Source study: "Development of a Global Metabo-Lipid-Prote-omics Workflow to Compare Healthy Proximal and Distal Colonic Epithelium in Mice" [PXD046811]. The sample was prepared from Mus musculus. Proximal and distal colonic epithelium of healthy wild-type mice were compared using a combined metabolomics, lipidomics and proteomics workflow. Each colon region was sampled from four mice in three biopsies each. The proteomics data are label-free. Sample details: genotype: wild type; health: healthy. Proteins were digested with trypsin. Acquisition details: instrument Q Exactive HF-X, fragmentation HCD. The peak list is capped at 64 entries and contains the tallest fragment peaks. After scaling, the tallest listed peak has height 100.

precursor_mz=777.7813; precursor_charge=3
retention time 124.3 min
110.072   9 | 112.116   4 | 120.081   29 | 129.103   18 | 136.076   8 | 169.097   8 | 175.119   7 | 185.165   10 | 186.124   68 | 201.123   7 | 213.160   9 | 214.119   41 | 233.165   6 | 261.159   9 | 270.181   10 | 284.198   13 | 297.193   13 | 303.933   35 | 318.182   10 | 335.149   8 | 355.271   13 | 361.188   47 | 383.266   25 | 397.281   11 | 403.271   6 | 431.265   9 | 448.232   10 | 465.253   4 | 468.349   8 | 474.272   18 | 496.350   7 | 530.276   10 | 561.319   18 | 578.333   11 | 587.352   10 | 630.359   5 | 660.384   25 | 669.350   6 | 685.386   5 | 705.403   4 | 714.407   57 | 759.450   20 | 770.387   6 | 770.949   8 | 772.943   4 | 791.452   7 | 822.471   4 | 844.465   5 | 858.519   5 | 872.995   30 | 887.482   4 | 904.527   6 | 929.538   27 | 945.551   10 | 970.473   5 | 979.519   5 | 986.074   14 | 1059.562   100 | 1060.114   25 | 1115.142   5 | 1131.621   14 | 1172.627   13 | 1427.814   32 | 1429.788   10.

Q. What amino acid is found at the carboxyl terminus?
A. Arginine (R).

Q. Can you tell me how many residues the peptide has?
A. 21 residues long.

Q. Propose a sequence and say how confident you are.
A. NVFLLGFIPAKADSVVVLLC[+57.0215]R
ID confidence: 99%

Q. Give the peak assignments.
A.
imm(F) 120.081
int. PA 169.097
y(1) 175.119
int. VL-CO 185.165
a(2) 186.124
int. VL 213.160
b(2) 214.119
int. FL-CO 233.165
int. FL 261.159
int. LLG 284.198
int. PAK 297.193
int. LGF 318.182
y(2) 335.149
b(3) 361.188
int. FLLG 431.265
y(3) 448.232
b(4) 474.272
y(4) 561.319
b(5) 587.352
y(11)++ 630.359
y(5) 660.384
b(13)-NH3++ 685.386
y(13)-H2O++ 705.403
y(13)++ 714.407
y(6) 759.450
y(14)++ 770.949
b(7) 791.452
y(15)++ 844.465
y(7) 858.519
y(16)++ 872.995
b(8) 904.527
y(17)++ 929.538
y(8) 945.551
y(18)++ 986.074
y(10) 1131.621
y(13) 1427.814

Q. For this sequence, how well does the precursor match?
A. Since the calculated m/z is 777.7801, the error works out to +1.6 ppm.

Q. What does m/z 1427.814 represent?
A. The peak at m/z 1427.814 is y(13): the last 13 residues (PAKADSVVVLLCR), charge 1+.

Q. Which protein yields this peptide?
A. Regulator of nonsense transcripts 1 (Upf1, Q9EPU0), residues 185 to 205.

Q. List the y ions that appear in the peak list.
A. y1, y2, y3, y4, y5, y6, y7, y8, y10, y11, y13, y14, y15, y16, y17 and y18.